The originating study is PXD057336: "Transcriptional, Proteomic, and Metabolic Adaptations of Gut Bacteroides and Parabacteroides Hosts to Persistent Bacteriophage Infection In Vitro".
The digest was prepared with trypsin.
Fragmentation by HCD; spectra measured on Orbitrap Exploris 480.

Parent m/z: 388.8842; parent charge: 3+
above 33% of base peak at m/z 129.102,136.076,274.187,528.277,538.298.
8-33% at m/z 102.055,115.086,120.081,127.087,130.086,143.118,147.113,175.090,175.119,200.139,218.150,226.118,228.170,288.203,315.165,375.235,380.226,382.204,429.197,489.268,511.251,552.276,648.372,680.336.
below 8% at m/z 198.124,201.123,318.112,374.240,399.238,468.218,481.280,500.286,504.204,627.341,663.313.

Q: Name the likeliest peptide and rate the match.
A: KVGNEVYSIR (confident)

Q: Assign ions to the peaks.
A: 102.06 imm. E; 136.08 imm. Y; 175.12 y1; 201.12 internal-SI; 228.17 b2; 288.20 y2; 375.24 y3; 382.20 b4-NH3; 399.24 b4; 500.29 a5; 511.25 b5-NH3; 528.28 b5; 538.30 y4; 627.34 b6

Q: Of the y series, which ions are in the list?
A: y1, y2, y3 and y4.